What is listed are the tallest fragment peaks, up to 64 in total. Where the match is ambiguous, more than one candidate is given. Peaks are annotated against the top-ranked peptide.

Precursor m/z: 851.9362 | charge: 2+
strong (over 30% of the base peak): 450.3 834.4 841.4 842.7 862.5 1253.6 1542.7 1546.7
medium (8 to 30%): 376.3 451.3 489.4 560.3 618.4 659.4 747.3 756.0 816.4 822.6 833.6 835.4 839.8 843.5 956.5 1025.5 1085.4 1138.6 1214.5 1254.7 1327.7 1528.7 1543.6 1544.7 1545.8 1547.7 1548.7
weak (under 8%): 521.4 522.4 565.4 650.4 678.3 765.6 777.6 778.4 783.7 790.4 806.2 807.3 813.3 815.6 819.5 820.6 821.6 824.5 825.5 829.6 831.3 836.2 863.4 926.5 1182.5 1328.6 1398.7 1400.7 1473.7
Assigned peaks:
450.3  y(3) +FQR
565.4  y(4) +D
678.3  y(5) +L
841.4  y(6) +Y
956.5  y(7) +D
1085.4  y(8) +E
1214.5  y(9) +E
1327.7  y(10) +L
376.3  b(1) +(tmtpro)-A
489.4  b(2) +L
618.4  b(3) +E
747.3  b(4) +E
862.5  b(5) +D
1025.5  b(6) +Y
1138.6  b(7) +L
1253.6  b(8) +D
1400.7  b(9) +F
1528.7  b(10) +Q
824.5  y(6)-17
842.7  precursor-18(2+)
451.3  y(3) iso1
863.4  b(5) iso1
1254.7  b(8) iso1
1328.6  y(10) iso1
Shortlist:
1. (tmtpro)-ALEEDYLDFQR (99%)
Formula: C70[13C]7H116N16[15N]2O25
Theoretical neutral mass: 1701.8535 Da
Error: +2.6 ppm
Matched intensity: 57%
Cleavages seen: 10 of 10
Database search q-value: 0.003
Protein match: Septin-2 (Septin2, P54359)
Residues: 389-399
Taxon: Drosophila melanogaster
Order taken from the database: none

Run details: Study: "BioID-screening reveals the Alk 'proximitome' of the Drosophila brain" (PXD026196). Sample origin: Drosophila melanogaster. Experimental condition: material: larval brain; extract: streptavidin pull-down of biotinylated proteins. The peptides result from digestion with trypsin. Data were collected with CID fragmentation on Orbitrap Fusion Lumos. Fragment m/z values are accurate only to about 0.5.